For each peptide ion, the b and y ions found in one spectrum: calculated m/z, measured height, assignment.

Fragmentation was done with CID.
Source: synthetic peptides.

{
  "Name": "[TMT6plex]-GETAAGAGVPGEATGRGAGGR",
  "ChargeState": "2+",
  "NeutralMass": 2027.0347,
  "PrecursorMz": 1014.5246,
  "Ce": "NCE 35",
  "peak_mz": [416.234,417.220,517.282,588.319,630.343,659.356,685.350,716.378,731.391,756.387,787.415,802.428,806.911,844.436,870.447,871.432,898.958,927.469,931.470,943.505,988.492,1085.545,1097.579,1184.613,1226.621,1241.635,1297.659,1312.672,1369.693,1398.706,1440.730,1611.829,1612.815,1796.909,1853.930],
  "ab": [11,11,9,13,4,24,2,20,4,7,22,31,76,44,4,4,4,31,7,100,13,31,4,4,42,9,4,4,11,9,4,11,9,4,13],
  "ion": ["b2+","y5+","b3+","b4+","y7+","b5+","y16++","b6+","y8+","y18++","b7+","y9+","y19++","b8+","b18++","y20++","b19++","b20++","y10+","b9+","y11+","y12+","b11+","y13+","b12+","y14+","b13+","y15+","y16+","b14+","y17+","b16+","y19+","b19+","b20+"]
}

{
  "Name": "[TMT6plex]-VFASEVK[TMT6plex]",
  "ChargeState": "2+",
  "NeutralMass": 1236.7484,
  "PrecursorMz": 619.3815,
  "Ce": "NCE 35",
  "peak_mz": [329.239,376.276,475.344,476.307,547.344,604.387,634.376,691.419,762.456,763.419,862.487,909.524],
  "ab": [48,48,41,38,33,21,10,40,43,46,25,100],
  "ion": ["b1+","y1+","y2+","b2+","b3+","y3+","b4+","y4+","y5+","b5+","b6+","y6+"]
}

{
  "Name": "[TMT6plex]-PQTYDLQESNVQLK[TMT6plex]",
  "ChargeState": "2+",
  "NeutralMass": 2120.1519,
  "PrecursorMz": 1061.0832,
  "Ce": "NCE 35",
  "peak_mz": [376.276,455.282,489.360,556.329,617.418,701.891,716.487,719.393,830.530,833.946,834.419,917.562,947.504,1046.604,1075.562,1174.663,1204.605,1287.747,1291.637,1402.774,1405.680,1504.748,1565.837,1632.807,1666.885,1745.891,1794.943],
  "ab": [19,9,15,8,16,1,9,12,8,3,100,27,22,8,15,13,23,61,7,16,14,17,9,13,8,13,1],
  "ion": ["y1+","b2+","y2+","b3+","y3+","y10++","y4+","b4+","y5+","y12++","b5+","y6+","b6+","y7+","b7+","y8+","b8+","y9+","b9+","y10+","b10+","b11+","y11+","b12+","y12+","b13+","y13+"]
}

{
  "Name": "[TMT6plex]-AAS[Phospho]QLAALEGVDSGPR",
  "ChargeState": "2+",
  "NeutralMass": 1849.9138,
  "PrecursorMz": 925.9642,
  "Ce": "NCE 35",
  "peak_mz": [272.172,301.207,329.193,372.244,408.696,416.225,500.757,531.252,536.275,539.243,592.817,630.321,656.846,667.301,687.342,740.346,780.385,816.385,851.423,929.469,1000.506,1035.544,1071.543,1164.586,1184.627,1221.608,1312.686,1320.676,1435.703,1479.684,1522.735,1550.721,1579.757,1676.809],
  "ab": [2,17,5,14,2,100,3,18,5,3,3,7,13,5,64,8,23,28,47,9,42,20,46,30,23,5,27,14,38,8,2,6,2,24],
  "ion": ["y2+","b1+","y3+","b2+","y8++","y4+","y10++","y5+","y11++","b3+","y12++","y6+","y13++","b4+","y7+","y14++","b5+","y8+","b6+","y9+","y10+","b8+","y11+","b9+","y12+","b10+","y13+","b11+","b12+","y14+","b13+","y15+","b14+","b15+"]
}

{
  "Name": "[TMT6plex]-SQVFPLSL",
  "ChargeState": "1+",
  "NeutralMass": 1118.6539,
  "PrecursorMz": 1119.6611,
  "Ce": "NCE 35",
  "peak_mz": [317.202,429.271,445.261,544.329,576.339,691.398,788.450,901.534,988.567],
  "ab": [1,2,21,43,2,100,6,29,41],
  "ion": ["b1+","y4+","b2+","b3+","y5+","b4+","b5+","b6+","b7+"]
}

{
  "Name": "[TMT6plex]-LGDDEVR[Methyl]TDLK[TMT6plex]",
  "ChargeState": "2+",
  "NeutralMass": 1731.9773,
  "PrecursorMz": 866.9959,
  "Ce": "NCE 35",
  "peak_mz": [343.254,376.276,400.276,487.813,489.360,514.782,515.303,552.335,604.387,609.848,622.820,630.330,667.362,679.362,695.872,705.434,759.372,858.441,875.551,974.620,1028.557,1103.662,1129.605,1218.689,1244.632,1357.716,1390.738],
  "ab": [4,9,2,23,77,2,44,30,6,58,29,43,3,6,5,12,21,100,3,20,3,22,2,29,66,5,5],
  "ion": ["b1+","y1+","b2+","y6++","y2+","b7++","b3+","y7++","y3+","y8++","b9++","b4+","y9++","b10++","y10++","y4+","b5+","b6+","y5+","y6+","b7+","y7+","b8+","y8+","b9+","b10+","y10+"]
}

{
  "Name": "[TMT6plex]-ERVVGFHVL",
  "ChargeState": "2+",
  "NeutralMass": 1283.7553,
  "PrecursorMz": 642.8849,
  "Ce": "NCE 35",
  "peak_mz": [359.213,368.229,459.274,515.314,527.803,572.319,577.338,614.382,713.451,770.472,917.541,926.557,1054.599],
  "ab": [1,2,4,2,100,1,63,3,3,2,9,2,3],
  "ion": ["b1+","y3+","b6++","b2+","b7++","y5+","b8++","b3+","b4+","b5+","b6+","y8+","b7+"]
}

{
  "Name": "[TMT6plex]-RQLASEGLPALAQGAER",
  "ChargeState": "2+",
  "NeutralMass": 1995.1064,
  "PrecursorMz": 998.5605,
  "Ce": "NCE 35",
  "peak_mz": [375.199,386.271,432.220,514.330,542.819,560.279,591.346,626.864,627.414,631.316,683.406,685.357,698.451,718.925,741.899,744.400,782.954,785.483,811.465,815.437,846.983,911.505,912.490,914.526,1025.574,1082.595,1084.631,1181.684,1211.638,1252.721,1298.670,1365.805,1369.707,1436.842,1482.791,1564.901,1610.850,1621.922,1692.959,1822.002],
  "ab": [2,17,5,5,3,7,3,7,15,15,8,3,14,3,7,8,14,12,24,3,12,63,61,80,8,100,42,2,8,10,10,19,14,7,8,7,20,5,5,56],
  "ion": ["y3+","b1+","y4+","b2+","b8++","y5+","b9++","b10++","b3+","y6+","b11++","y14++","b4+","b12++","y15++","y7+","b13++","b5+","b14++","y8+","b15++","b16++","y9+","b6+","y10+","y11+","b8+","b9+","y12+","b10+","y13+","b11+","y14+","b12+","y15+","b13+","y16+","b14+","b15+","b16+"]
}

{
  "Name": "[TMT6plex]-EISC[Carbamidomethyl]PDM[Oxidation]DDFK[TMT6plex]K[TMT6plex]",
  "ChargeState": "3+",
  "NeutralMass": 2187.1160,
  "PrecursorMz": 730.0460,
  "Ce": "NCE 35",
  "peak_mz": [359.213,367.270,376.276,440.805,472.297,498.318,555.832,559.329,629.349,719.360,733.534,735.389,815.404,816.412,858.920,880.602,906.931,915.463,931.439,995.629,1110.656,1193.502,1308.529],
  "ab": [12,2,9,100,8,94,4,6,46,8,1,2,6,2,14,2,8,15,45,1,1,16,18],
  "ion": ["b1+","y2++","y1+","y3++","b2+","y4++","y5++","b3+","y6++","b4+","y2+","y8++","y9++","b5+","y10++","y3+","b11++","y11++","b6+","y4+","y5+","b8+","b9+"]
}

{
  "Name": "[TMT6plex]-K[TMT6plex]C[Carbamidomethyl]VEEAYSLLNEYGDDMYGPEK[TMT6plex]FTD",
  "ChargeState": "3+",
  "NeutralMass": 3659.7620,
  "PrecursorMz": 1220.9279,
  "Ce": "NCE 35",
  "peak_mz": [374.233,382.161,423.767,483.261,488.289,552.810,587.428,588.328,593.303,658.823,669.860,713.376,739.419,769.918,773.850,802.361,826.460,846.527,868.461,883.482,948.003,948.414,965.514,975.570,1005.435,1022.536,1029.535,1058.045,1061.977,1104.612,1115.559,1162.036,1173.072,1175.649,1185.599,1238.592,1279.086,1316.639,1320.124,1338.713,1343.607,1348.635,1425.745,1431.666,1461.682,1537.678,1538.829,1546.693,1603.715,1651.913,1765.956,1766.778,1894.998,1895.821],
  "ab": [2,1,1,2,6,24,6,18,1,3,19,40,7,41,2,2,49,4,2,43,63,52,37,6,6,98,57,8,3,9,57,10,51,23,34,40,1,30,100,23,2,43,8,24,9,1,9,10,43,14,5,22,7,12],
  "ion": ["b2++","y3+","b3++","y6++","b4++","b5++","b1+","b6++","y8++","y9++","b7++","b8++","y4+","b9++","y11++","y12++","b10++","b3+","y5+","b11++","b12++","y14++","y6+","b4+","y15++","y7+","b13++","b14++","y16++","b5+","b15++","y18++","b16++","b6+","y8+","b17++","y20++","y9+","b18++","b7+","y21++","b19++","b8+","y10+","b21++","y24++","b9+","y11+","y12+","b10+","b11+","y13+","b12+","y14+"]
}

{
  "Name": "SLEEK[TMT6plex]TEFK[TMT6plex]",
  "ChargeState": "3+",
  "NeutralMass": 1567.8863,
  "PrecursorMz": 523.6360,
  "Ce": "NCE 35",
  "peak_mz": [201.123,330.166,376.276,377.221,408.737,459.209,555.850,597.316,620.371,652.387,684.892,753.434,816.466],
  "ab": [12,12,100,23,38,58,15,65,27,27,25,23,12],
  "ion": ["b2+","b3+","y1+","y4++","b5++","b4+","y5++","b8++","y6++","y3+","y7++","y4+","b5+"]
}

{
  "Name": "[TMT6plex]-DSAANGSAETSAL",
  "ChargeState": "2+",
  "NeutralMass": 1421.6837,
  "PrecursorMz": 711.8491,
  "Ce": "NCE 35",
  "peak_mz": [345.197,391.219,503.266,520.261,574.303,591.298,678.330,688.346,735.352,832.400,849.395,903.437,920.432,1032.479,1133.527],
  "ab": [33,17,33,33,50,33,17,50,17,50,33,67,17,100,50],
  "ion": ["b1+","y4+","b3+","y5+","b4+","y6+","y7+","b5+","y8+","b7+","y9+","b8+","y10+","b9+","b10+"]
}

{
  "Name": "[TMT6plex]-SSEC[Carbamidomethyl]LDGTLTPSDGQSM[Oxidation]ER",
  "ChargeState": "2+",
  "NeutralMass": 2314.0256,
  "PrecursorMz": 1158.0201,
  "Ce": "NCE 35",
  "peak_mz": [404.234,533.277,693.307,723.309,755.328,806.392,838.336,921.419,925.368,956.407,978.440,999.923,1022.421,1079.488,1123.468,1192.572,1236.552,1293.619,1337.600,1394.622,1477.704,1509.649,1592.731,1622.733,1782.763],
  "ab": [1,7,6,42,1,5,1,100,2,1,3,1,38,11,10,10,2,31,3,54,3,5,72,2,3],
  "ion": ["b2+","b3+","b4+","y6+","y14++","b5+","y7+","b6+","y8+","y17++","b7+","y18++","y9+","b8+","y10+","b9+","y11+","b10+","y12+","y13+","b12+","y14+","b13+","y15+","y16+"]
}